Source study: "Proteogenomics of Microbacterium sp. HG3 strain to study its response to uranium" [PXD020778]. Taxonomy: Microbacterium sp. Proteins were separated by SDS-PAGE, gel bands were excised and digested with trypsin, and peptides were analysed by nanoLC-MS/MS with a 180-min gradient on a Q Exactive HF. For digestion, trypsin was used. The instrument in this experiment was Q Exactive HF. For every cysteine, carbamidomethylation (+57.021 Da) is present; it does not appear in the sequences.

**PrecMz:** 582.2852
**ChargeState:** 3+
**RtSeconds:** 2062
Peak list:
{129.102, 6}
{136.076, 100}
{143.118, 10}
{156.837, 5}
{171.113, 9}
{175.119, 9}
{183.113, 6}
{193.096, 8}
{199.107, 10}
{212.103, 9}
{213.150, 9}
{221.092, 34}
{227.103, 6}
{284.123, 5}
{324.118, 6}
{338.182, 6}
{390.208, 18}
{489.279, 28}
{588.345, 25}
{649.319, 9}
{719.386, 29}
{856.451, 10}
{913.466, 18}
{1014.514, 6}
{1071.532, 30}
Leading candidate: YGINPEGTGHMVVSQR (confidence 0.80) or YGLNPEGTGHMVVSQR (confidence 0.20)
Precursor neutral mass: 1743.834 Da
Fragment matches, assuming the first: 136.076: immonium Y, 143.118: GI-CO internal, 171.113: GI internal, 175.119: y1, 193.096: a2, 199.107: PE-CO internal, 212.103: NP internal, 221.092: b2, 227.103: PE internal, 284.123: PEG internal, 390.208: y3, 489.279: y4, 588.345: y5, 649.319: y12²⁺, 719.386: y6, 856.451: y7, 913.466: y8, 1014.514: y9, 1071.532: y10